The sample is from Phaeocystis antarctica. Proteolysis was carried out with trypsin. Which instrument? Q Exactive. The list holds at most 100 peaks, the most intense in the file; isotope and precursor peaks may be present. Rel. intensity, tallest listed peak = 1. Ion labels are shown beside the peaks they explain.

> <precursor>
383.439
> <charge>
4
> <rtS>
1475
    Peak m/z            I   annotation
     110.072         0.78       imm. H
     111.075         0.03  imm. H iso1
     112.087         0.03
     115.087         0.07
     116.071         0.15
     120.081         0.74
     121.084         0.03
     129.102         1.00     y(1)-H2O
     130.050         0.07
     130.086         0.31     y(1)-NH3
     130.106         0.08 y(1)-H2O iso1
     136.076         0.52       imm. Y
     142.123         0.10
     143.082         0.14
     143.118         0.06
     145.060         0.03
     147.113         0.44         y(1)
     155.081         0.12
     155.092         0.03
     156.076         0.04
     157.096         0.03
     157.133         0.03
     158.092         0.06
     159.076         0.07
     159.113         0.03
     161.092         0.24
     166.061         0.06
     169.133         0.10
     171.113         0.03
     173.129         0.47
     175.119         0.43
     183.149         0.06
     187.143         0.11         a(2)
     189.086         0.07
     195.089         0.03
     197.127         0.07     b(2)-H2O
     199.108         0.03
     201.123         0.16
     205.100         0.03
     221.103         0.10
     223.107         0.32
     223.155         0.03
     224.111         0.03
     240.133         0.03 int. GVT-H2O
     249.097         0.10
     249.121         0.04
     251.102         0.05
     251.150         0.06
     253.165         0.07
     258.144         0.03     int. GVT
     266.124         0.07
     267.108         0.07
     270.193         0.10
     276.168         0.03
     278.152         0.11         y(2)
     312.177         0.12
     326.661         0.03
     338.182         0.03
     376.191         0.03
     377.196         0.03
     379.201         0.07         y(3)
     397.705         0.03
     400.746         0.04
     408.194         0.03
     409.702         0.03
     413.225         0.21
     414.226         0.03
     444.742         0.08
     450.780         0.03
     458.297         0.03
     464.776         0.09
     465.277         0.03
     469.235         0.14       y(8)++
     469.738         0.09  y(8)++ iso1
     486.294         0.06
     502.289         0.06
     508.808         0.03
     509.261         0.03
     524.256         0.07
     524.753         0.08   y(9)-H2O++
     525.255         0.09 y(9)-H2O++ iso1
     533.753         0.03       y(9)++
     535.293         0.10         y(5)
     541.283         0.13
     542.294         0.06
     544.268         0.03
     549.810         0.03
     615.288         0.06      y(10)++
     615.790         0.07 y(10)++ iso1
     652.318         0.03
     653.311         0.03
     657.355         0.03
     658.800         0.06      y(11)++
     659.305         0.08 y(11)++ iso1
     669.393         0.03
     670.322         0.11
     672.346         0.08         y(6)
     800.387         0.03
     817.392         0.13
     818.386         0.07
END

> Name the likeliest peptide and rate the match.
1. LTSYEHQHGVTMK, very strong
Likely co-fragmented peptide: KSLFEQTHR, charge 3, m/z 382.54; its peaks: 175.119 (y(1)); 312.177 (y(2)); 413.225 (y(3)); 541.283 (y(4)); 670.322 (y(5)); 817.392 (y(6))